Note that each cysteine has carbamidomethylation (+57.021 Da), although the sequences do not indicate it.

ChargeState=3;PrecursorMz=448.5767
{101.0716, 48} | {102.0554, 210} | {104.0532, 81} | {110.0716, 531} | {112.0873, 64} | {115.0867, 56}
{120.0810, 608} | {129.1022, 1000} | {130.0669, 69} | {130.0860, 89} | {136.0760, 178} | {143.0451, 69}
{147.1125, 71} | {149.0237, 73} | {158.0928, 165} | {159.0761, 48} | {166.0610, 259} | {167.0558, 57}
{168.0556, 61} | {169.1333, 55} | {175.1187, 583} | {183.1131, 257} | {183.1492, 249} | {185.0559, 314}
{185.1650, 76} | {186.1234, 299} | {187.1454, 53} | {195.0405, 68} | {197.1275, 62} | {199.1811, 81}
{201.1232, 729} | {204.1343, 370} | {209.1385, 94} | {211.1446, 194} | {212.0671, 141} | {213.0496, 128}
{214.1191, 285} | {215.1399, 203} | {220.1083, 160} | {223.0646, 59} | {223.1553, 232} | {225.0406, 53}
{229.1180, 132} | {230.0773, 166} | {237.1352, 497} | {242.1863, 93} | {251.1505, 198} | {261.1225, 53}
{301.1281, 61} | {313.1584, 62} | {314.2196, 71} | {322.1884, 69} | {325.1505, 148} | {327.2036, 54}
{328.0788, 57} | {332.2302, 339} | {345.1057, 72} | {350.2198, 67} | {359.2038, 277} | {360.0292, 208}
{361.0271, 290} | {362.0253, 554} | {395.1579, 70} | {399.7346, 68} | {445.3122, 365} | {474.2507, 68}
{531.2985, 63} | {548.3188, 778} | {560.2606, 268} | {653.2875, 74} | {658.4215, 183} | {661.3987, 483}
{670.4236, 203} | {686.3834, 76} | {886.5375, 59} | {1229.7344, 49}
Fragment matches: 147.1125 = y(1)+ | 204.1343 = y(2)+ | 332.2302 = y(3)+ | 445.3122 = y(4)+ | 658.4215 = y(6)+ | 886.5375 = y(8)+ | 230.0773 = b(2)+ | 345.1057 = b(3)+ | 129.1022 = y(1)-H2O+ | 130.0860 = y(1)-NH3+ | 186.1234 = y(2)-H2O+ | 314.2196 = y(3)-H2O+ | 212.0671 = b(2)-H2O+ | 213.0496 = b(2)-NH3+ | 328.0788 = b(3)-NH3+ | 102.0554 = imm. E
Putative peptide: DNDLEVNVLKGK (prob. 45%); DNDLEVNVIKGK (prob. 45%)

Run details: Material from Hyphomicrobium sp. MC8b was analysed. The sample: strain: MC8b; material: cells; medium: mineral minimal medium; time: exponential phase; genome: PRJEB40967. Proteins were digested with trypsin. Run on Q Exactive HF.